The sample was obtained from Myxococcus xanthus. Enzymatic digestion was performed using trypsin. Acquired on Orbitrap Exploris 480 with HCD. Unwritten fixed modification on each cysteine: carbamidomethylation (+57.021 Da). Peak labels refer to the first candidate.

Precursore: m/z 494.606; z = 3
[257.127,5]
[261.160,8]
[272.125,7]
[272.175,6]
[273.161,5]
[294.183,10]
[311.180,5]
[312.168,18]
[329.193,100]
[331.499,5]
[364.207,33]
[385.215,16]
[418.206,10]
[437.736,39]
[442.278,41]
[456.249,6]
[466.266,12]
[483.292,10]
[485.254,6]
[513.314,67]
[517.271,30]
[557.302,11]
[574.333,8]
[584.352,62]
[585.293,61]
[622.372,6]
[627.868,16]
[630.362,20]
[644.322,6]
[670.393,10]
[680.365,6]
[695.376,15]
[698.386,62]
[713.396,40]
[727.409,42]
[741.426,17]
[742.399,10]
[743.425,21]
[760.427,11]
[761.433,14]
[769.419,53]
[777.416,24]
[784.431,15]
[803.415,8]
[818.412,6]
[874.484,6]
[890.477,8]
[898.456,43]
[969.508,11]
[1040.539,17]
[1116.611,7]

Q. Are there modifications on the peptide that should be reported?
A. No.

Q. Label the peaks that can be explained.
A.
m/z 329.19: y3
m/z 442.28: y4
m/z 513.31: y5
m/z 584.35: y6
m/z 713.40: y7
m/z 784.43: y8
m/z 585.29: b5
m/z 698.39: b6
m/z 769.42: b7
m/z 385.22: b7++
m/z 898.46: b8
m/z 969.51: b9
m/z 485.25: b9++
m/z 1040.54: b10
m/z 311.18: y3-H2O
m/z 312.17: y3-NH3
m/z 695.38: y7-H2O
m/z 680.37: b6-H2O
m/z 557.30: a5
m/z 670.39: a6
m/z 741.43: a7
m/z 272.13: AEA internal

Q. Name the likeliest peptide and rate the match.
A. {"RLGEELAEAALPGR": "99%"}

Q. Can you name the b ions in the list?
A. b5, b6, b7, b8, b9 and b10.

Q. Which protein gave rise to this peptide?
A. Potassium transporter (BHS09_34020, A0AAE6KVY6), residues 489 to 502; number of other genes with the same peptide: 1.

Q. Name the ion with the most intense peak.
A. That peak, m/z 329.193, is y3: the last 3 residues (PGR), charge 1+.